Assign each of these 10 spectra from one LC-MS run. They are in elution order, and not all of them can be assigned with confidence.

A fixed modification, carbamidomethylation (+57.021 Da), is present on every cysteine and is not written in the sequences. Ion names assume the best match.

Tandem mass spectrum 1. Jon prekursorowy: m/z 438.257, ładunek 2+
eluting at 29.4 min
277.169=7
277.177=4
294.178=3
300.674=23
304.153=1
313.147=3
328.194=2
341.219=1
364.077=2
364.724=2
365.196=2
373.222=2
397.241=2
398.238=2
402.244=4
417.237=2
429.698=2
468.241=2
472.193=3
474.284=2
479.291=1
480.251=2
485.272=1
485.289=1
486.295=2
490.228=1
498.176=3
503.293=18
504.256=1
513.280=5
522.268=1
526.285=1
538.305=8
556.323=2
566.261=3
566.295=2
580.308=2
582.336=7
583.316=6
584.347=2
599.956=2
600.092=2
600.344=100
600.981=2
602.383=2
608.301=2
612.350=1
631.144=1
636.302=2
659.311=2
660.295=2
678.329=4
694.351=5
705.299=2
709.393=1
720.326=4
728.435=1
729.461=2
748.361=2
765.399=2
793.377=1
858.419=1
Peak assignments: 503.293 = y4, 600.344 = y5 +P, 300.674 = y5 2+, 728.435 = y6 +K, 364.724 = y6 2+, 373.222 = b3 +FKP, 504.256 = b4 +M, 583.316 = y5-NH3
Likeliest peptide: FKPMKPK
Certainty: 0.75
Alternative assignments: none found

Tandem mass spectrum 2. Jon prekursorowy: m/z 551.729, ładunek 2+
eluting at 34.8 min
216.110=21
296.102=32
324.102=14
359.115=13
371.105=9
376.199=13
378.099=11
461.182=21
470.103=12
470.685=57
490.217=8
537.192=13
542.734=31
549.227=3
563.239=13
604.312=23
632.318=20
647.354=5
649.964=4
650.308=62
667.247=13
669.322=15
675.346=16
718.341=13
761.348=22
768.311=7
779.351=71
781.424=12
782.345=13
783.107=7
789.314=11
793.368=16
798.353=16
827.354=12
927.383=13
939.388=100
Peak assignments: 650.308 = y5, 779.351 = y6 +E, 939.388 = y7 +C, 324.102 = b2 +YC, 761.348 = y6-H2O, 461.182 = y7-H2O 2+, 296.102 = a2
Likeliest peptide: YCETMGWR
Certainty: 0.90
Alternative assignments: none found

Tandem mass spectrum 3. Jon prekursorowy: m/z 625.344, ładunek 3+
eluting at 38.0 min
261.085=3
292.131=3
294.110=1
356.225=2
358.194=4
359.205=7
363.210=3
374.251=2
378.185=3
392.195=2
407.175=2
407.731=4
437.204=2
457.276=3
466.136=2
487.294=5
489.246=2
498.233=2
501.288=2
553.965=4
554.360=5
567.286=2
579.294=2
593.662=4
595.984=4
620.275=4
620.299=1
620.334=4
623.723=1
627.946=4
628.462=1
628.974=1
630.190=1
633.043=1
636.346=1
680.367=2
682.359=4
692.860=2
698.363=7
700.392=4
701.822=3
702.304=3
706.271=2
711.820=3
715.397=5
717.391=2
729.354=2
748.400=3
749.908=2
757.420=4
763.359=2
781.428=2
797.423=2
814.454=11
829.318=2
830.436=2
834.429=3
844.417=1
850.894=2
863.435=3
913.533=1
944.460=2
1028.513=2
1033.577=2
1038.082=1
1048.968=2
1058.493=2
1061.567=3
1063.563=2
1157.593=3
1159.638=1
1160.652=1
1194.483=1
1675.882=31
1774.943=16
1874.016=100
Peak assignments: 359.205 = y3 +PSR, 487.294 = y4 +K, 715.397 = y6 +NN, 358.194 = y6 2+, 814.454 = y7 +V, 407.731 = y7 2+, 913.533 = y8 +V, 1157.593 = y10 +ED, 579.294 = y10 2+, 1675.882 = y14, 1774.943 = y15 +V, 1159.638 = b10, 698.363 = y6-NH3, 797.423 = y7-NH3, 748.400 = y13-NH3 2+, 700.392 = b6-NH3, 944.460 = b8-NH3, 749.908 = b13-NH3 2+, 1874.016 = precursor
Likeliest peptide: VVYNKIEDVVNNKPSR
Certainty: 0.99
Alternative assignments: none found

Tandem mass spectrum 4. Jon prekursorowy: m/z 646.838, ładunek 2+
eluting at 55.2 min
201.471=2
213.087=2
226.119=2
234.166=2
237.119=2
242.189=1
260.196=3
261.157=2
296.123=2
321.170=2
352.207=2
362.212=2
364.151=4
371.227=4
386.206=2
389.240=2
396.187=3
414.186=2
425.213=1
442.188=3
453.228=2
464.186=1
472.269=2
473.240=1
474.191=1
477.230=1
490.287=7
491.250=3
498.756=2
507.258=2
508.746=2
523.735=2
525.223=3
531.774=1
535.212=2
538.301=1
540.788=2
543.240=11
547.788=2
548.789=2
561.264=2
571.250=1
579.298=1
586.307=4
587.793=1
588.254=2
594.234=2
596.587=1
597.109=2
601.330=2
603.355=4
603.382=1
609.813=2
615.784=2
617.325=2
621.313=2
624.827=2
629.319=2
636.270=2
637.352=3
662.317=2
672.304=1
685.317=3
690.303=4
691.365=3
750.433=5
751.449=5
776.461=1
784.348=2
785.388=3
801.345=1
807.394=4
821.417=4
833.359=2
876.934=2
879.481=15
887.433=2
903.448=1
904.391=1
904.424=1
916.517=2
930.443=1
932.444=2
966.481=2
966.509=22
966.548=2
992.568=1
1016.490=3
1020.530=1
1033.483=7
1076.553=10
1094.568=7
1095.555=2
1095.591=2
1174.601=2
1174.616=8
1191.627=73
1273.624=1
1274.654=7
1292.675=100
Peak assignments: 260.196 = y2 +IK, 389.240 = y3 +E, 490.287 = y4 +T, 750.433 = y6 +FI, 879.481 = y7 +E, 966.509 = y8 +S, 1094.568 = y9 +Q, 547.788 = y9 2+, 1191.627 = y10 +P, 543.240 = b5, 690.303 = b6 +F, 904.424 = b8 +IT, 1033.483 = b9 +E, 371.227 = y3-H2O, 472.269 = y4-H2O, 1076.553 = y9-H2O, 1174.601 = y10-NH3, 587.793 = y10-NH3 2+, 396.187 = b4-H2O, 525.223 = b5-H2O, 672.304 = b6-H2O, 785.388 = b7-H2O, 662.317 = a6, 1292.675 = precursor, 226.119 = internal PQ, 261.157 = internal FI, 364.151 = internal SEF, 442.188 = internal PQSE, 477.230 = internal SEFI, 491.250 = internal EFIT
Likeliest peptide: TPQSEFITEIK
Certainty: 0.99
Alternative assignments: none found

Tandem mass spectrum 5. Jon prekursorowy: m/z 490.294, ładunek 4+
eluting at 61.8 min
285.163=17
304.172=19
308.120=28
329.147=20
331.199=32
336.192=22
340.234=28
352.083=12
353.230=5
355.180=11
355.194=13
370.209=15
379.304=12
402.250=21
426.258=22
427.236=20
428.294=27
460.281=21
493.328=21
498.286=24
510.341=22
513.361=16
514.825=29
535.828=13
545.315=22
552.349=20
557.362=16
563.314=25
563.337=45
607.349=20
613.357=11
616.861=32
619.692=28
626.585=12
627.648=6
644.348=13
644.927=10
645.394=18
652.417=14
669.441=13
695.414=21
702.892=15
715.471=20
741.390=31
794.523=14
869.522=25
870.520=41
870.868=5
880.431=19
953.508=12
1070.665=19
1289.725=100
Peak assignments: 402.250 = y3 +VQR, 869.522 = y7, 616.861 = y10 2+ +YSL, 1289.725 = y11 +G, 669.441 = b6, 545.315 = b10 2+, 426.258 = y7-H2O 2+, 652.417 = b6-NH3, 695.414 = internal PKELVQ
Likeliest peptide: LKNVTLGYSLPKELVQR
Certainty: 0.90
Alternative assignments: none found

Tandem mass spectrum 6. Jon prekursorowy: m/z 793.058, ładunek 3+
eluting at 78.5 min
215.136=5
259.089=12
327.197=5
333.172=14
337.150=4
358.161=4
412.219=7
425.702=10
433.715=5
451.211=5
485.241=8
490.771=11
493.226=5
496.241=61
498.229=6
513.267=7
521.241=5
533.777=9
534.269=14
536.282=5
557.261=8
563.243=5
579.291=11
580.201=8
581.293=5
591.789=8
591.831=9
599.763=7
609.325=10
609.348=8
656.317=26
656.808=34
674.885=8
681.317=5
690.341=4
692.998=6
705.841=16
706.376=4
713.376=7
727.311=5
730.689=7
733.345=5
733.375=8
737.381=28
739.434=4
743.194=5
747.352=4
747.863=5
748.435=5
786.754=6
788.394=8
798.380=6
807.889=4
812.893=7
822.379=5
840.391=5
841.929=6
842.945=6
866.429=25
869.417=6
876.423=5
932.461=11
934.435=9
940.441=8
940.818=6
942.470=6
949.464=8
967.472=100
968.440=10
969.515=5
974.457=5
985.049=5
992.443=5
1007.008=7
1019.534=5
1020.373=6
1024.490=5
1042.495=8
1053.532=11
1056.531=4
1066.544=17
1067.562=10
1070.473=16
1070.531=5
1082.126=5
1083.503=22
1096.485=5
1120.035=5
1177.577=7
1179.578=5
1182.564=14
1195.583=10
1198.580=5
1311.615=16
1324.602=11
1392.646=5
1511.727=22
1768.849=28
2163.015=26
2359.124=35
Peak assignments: 333.172 = y3 +DAK, 496.241 = y4 +Y, 609.325 = y5 +L, 737.381 = y6 +Q, 866.429 = y7 +E, 433.715 = y7 2+, 967.472 = y8 +T, 1066.544 = y9 +V, 533.777 = y9 2+, 1195.583 = y10 +E, 1324.602 = y11 +E, 2163.015 = y18, 215.136 = b2 +TL, 493.226 = b4 +YD, 940.441 = b8, 1053.532 = b9 +I, 1182.564 = b10 +E, 591.789 = b10 2+, 1311.615 = b11 +E, 656.317 = b11 2+, 705.841 = b12 2+ +V, 1511.727 = b13 +T, 1768.849 = b15 +EQ, 949.464 = y8-H2O, 1177.577 = y10-H2O, 934.435 = y16-NH3 2+, 1392.646 = b12-H2O, 747.352 = b13-H2O 2+, 747.863 = b13-NH3 2+, 932.461 = b16-H2O 2+, 358.161 = internal EEV
Likeliest peptide: TLYDKGDFIEEVTEQLYDAK
Certainty: 0.99
Alternative assignments: none found

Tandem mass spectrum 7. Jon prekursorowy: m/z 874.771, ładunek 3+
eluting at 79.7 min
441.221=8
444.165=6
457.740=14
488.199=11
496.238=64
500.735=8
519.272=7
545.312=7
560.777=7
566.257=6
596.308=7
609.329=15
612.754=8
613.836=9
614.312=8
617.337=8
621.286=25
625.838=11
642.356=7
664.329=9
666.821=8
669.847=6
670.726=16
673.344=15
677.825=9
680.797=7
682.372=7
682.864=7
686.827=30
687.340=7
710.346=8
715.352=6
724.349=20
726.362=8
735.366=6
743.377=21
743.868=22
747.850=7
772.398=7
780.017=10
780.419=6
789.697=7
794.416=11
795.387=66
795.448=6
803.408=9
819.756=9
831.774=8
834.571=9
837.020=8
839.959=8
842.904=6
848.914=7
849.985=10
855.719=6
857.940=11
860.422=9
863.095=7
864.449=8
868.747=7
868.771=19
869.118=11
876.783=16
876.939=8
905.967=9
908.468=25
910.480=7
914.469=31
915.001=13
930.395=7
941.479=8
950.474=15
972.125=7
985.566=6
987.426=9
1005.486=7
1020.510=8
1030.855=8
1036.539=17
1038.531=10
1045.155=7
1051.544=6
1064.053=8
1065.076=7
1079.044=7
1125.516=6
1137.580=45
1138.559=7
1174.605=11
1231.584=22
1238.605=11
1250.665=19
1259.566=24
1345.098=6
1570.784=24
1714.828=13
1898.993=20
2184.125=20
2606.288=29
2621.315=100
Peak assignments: 496.238 = y4, 609.329 = y5 +L, 724.349 = y6 +D, 795.387 = y7 +A, 908.468 = y8 +L, 1036.539 = y9 +Q, 1137.580 = y10 +T, 1250.665 = y11 +L, 625.838 = y11 2+, 682.372 = y12 2+ +I, 614.312 = b5, 772.398 = b7 +SA, 566.257 = b10 2+ +EET, 1259.566 = b11 +Q, 686.827 = b12 2+ +I, 743.377 = b13 2+ +L, 1714.828 = b15 +TQ, 857.940 = b15 2+, 914.469 = b16 2+ +L, 1898.993 = b17 +A, 1064.053 = b19 2+ +DL, 2184.125 = b20 +G, 1238.605 = b22 2+ +YE, 560.777 = y10-NH3 2+, 596.308 = b5-H2O, 621.286 = b11-H2O 2+, 677.825 = b12-H2O 2+, 848.914 = b15-H2O 2+, 905.967 = b16-NH3 2+, 941.479 = b17-NH3 2+, 1231.584 = a11, 868.771 = precursor-H2O 3+, 869.118 = precursor-NH3 3+, 488.199 = internal EETQ
Likeliest peptide: EKNELSAEETQILTQLADLGYEK
Certainty: 0.99
Alternative assignments: none found

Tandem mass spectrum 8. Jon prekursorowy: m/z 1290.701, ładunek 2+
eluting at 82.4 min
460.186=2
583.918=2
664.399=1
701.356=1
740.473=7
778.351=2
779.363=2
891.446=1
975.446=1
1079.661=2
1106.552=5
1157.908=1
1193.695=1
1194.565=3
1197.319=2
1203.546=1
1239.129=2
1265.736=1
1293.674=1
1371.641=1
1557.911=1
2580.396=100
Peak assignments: 740.473 = y6, 1079.661 = y9 +PEL, 1193.695 = y10 +N, 778.351 = b7, 891.446 = b8 +L, 1106.552 = b10 +NT, 1557.911 = y14-H2O, 2580.396 = precursor
Likeliest peptide: SPYESTLLNTPIANPELPLEIIR
Certainty: 0.90
Alternative assignments: none found

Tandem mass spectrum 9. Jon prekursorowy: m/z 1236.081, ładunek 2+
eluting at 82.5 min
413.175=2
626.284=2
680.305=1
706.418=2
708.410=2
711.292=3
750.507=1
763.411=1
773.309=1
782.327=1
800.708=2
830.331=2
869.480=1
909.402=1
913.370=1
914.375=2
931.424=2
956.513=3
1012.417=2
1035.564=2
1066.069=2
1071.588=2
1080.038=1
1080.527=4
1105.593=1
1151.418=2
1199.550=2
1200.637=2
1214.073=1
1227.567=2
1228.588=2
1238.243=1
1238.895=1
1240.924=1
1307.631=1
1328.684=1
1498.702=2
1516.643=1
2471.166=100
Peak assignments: 706.418 = y6, 869.480 = y7 +Y, 956.513 = y8 +S, 1200.637 = y10 +MI, 1328.684 = y11 +Q, 711.292 = b7, 782.327 = b8 +A, 913.370 = b9 +M, 1227.567 = precursor-NH3 2+, 2471.166 = precursor
Likeliest peptide: ENAPSPDAMVMQMISYPYTVVK
Certainty: 0.90
Alternative assignments: none found

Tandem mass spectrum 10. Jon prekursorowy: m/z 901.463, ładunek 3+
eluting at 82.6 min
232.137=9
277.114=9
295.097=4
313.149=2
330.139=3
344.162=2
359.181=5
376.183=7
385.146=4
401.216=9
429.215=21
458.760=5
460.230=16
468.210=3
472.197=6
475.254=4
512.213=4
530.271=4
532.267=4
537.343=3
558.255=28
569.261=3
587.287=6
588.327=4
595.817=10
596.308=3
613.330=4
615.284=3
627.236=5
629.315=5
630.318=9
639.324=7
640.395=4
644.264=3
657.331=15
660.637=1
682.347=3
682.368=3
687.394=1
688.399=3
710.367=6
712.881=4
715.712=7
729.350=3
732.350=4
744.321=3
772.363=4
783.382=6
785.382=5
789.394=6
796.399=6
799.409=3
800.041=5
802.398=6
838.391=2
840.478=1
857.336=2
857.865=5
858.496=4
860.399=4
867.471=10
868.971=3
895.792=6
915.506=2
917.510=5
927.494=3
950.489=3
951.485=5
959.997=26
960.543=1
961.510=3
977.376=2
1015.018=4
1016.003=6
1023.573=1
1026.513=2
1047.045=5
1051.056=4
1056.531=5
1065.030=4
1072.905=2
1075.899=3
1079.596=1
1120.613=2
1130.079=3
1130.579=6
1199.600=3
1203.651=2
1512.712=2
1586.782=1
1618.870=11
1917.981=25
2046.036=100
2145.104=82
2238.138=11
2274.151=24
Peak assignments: 460.230 = y4, 588.327 = y5 +K, 687.394 = y6 +V, 915.506 = y8 +LD, 595.817 = y11 2+ +AGF, 1917.981 = y18, 2046.036 = y19 +Q, 2145.104 = y20 +V, 2274.151 = y21 +E, 429.215 = b4, 558.255 = b5 +E, 785.382 = b7 +VQ, 950.489 = y18-H2O 2+, 1015.018 = y19-NH3 2+, 401.216 = a4, 330.139 = internal NSQ, 376.183 = internal FEV, 475.254 = internal FLDV
Likeliest peptide: (pyro)-QGLFEVQDANSQLVAGFLDVKPGMR
Certainty: 0.90
Alternative assignments: none found

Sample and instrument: The material is from Flavobacterium johnsoniae. Sample details: medium: CYE medium. The protein sample was treated with trypsin for digestion. Instrument used: timsTOF Pro.